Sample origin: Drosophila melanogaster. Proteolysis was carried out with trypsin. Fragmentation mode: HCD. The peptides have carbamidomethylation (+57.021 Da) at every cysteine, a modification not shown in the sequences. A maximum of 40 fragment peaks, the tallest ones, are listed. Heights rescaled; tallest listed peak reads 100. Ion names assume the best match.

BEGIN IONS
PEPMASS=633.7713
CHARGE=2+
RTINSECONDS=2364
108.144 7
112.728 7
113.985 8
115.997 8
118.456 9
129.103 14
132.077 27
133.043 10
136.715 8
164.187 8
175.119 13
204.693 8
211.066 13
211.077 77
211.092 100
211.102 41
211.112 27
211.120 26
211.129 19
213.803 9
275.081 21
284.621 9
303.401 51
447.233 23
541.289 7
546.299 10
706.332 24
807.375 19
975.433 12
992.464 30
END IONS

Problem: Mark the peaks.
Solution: y1 175.119, y4 447.233, y5 546.299, y6 706.332, y7 807.375, y9 992.464, b2 275.081, y9-NH3 975.433, immonium C(cam) 133.043

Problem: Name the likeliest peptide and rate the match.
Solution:
- NCGQTCVSANR (prob. 99%)

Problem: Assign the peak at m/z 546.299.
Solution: That peak, m/z 546.299, is y5: the last 5 residues (VSANR), charge 1+.

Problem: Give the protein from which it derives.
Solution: Succinate-semialdehyde dehydrogenase (Ssadh, Q9VBP6), residues 306 to 316.

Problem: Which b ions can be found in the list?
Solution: b2.

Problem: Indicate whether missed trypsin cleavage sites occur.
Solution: Zero missed sites.